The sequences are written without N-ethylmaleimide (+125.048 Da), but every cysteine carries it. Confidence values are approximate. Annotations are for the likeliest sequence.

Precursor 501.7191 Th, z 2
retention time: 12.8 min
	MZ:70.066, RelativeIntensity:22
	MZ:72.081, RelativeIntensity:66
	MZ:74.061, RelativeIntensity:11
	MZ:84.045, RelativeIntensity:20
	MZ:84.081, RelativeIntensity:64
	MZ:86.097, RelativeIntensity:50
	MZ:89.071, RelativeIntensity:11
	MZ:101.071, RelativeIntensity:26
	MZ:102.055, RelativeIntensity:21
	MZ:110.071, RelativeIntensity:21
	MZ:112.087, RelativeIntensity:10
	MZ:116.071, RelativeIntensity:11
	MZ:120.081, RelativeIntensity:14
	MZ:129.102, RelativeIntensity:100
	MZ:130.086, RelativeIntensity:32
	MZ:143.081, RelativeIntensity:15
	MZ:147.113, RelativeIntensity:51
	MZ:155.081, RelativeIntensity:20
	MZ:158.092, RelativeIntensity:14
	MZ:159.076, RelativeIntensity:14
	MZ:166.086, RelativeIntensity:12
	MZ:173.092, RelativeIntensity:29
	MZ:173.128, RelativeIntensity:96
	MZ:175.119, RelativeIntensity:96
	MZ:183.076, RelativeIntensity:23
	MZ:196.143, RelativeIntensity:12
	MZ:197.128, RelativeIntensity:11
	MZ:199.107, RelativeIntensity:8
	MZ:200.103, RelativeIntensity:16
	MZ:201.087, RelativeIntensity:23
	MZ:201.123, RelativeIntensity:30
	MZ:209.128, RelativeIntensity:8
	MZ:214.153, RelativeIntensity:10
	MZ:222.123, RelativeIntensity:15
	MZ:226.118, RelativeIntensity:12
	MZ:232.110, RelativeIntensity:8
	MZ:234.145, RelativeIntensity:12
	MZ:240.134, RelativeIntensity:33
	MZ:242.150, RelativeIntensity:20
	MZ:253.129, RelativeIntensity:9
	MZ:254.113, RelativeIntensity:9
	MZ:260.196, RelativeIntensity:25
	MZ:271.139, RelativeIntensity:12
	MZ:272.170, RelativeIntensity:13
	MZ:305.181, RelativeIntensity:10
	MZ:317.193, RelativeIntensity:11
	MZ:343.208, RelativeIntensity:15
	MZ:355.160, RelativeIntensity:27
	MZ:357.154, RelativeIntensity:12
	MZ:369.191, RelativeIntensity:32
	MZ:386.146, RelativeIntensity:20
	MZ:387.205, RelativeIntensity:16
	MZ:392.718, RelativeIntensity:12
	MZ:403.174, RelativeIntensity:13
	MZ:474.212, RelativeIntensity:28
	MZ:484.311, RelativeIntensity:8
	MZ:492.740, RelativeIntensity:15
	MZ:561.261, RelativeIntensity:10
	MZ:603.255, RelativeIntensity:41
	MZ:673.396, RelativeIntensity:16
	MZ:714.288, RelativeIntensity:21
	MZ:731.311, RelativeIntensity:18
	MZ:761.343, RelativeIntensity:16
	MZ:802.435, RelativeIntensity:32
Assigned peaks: 175.119 (y(1)), 603.255 (y(4)), 173.092 (a(2)), 474.212 (y(3)), 101.071 (Imm-Q), 201.087 (b(2)), 183.076 (b(2)-H2O), 102.055 (a(1)), 714.288 (y(5)-NH3), 84.045 (Imm-E-H2O), 386.146 (y(2)-NH3), 731.311 (y(5)), 158.092 (y(1)-NH3), 403.174 (y(2)), 271.139 (int. AAQ), 357.154 (y(5)-H2O++), 112.087 (Imm-R-NH3), 254.113 (b(3)-H2O)
Proposed peptides:
1) EAAQEACR: 0.99
Formula: C39H63N13O16S
Monoisotopic mass: 1001.4236 Da
Matched intensity: 29%
Backbone bonds with an ion: 6 of 7
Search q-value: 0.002
Protein match: Mitochondrial intermediate peptidase (Mipep, Q01992)
Position in protein: 134-141
Organism: Rattus norvegicus

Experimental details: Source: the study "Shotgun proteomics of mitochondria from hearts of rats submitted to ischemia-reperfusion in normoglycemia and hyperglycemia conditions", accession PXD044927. The biological source of the sample is Rattus norvegicus. Cleavage enzyme: trypsin. Spectra from Q Exactive HF.